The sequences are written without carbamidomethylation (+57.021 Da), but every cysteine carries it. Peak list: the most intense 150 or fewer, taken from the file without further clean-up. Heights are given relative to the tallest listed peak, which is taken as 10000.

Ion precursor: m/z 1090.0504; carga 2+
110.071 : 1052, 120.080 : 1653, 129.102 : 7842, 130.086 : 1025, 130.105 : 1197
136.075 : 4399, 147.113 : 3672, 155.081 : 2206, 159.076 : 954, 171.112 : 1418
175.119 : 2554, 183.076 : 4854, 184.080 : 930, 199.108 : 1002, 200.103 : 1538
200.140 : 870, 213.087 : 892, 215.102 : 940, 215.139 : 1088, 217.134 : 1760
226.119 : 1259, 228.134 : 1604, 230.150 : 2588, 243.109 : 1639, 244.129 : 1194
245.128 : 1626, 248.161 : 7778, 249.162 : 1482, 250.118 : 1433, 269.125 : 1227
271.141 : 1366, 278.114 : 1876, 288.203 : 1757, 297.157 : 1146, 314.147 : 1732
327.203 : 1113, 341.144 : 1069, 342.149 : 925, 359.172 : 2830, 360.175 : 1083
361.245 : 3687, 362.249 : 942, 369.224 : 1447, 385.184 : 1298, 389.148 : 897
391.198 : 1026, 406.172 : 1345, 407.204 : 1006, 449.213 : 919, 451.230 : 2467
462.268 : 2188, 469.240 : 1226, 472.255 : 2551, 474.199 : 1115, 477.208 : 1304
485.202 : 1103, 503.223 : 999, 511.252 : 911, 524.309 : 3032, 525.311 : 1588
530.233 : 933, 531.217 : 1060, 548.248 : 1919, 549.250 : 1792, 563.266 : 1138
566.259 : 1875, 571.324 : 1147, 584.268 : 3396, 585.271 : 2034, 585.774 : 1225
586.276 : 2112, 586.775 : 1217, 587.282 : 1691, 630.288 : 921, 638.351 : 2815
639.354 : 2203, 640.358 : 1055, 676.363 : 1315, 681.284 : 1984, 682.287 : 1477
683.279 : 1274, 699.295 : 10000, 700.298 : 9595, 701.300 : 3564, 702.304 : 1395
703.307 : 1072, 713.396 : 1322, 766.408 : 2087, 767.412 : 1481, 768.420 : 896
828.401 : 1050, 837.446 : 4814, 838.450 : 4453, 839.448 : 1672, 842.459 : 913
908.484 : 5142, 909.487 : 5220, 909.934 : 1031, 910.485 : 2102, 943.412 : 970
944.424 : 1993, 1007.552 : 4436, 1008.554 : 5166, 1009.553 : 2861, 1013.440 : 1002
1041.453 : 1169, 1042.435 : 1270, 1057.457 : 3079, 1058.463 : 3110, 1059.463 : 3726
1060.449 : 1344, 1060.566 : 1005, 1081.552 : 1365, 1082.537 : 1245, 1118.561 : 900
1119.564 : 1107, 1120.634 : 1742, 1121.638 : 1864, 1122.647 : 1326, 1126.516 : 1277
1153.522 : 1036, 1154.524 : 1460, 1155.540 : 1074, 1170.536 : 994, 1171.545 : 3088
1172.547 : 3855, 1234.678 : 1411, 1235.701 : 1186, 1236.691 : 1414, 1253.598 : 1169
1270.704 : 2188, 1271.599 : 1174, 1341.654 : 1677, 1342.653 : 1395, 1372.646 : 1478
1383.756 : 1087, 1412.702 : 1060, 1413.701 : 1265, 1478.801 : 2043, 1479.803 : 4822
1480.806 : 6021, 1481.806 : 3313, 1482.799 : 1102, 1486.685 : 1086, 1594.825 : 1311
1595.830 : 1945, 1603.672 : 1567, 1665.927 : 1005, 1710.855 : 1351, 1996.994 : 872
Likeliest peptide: (+26.02)-GTGTKDDPFNIVAAQNYITK - low
Measured neutral mass: 2178.086 Da
Peaks accounted for:
129.102  y1-H2O
248.161  y2
909.487  y8 isotope
1008.554  y9 isotope
908.484  y8
837.446  y7
838.450  y7 isotope
1007.552  y9
136.075  Imm-Y
1172.547  b11
361.245  y3
147.113  y1
524.309  y4
1009.553  y9 2nd isotope
359.172  int(PFN)
638.351  y5
230.150  y2-H2O
472.255  int(PFNI)
639.354  y5 isotope
910.485  y8 2nd isotope
766.408  y6
1478.801  y13
1121.638  y10 isotope
1120.634  y10
314.147  int(AQN)
839.448  y7 2nd isotope
120.080  Imm-F
525.311  y4 isotope
249.162  y2 isotope
767.412  y6 isotope
1234.678  y11
271.141  int(AAQ)
1081.552  parent-NH3++
406.172  int(QNY)
1122.647  y10 2nd isotope
477.208  int(AQNY)
385.184  int(AAQN)
1413.701  b14
130.105  y1-H2O isotope
1041.453  b10-H2O
571.324  int(PFNIV)
474.199  int(DPFN)
327.203  int(NIV)
360.175  int(PFN) isotope
640.358  y5 2nd isotope
828.401  b16++
909.934  b17++
391.198  int(NYI)
130.086  y1-NH3
362.249  y3 isotope
768.420  y6 2nd isotope

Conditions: Organism of origin: Prevotella intermedia ATCC 25611 = DSM 20706. Experimental condition: strain: ATCC 25611; medium: brain-heart infusion and tryptic soy broth with hemin, vitamin K and cysteine; time: 24 h growth. Digestion enzyme: trypsin. Data were collected on Orbitrap Fusion Lumos.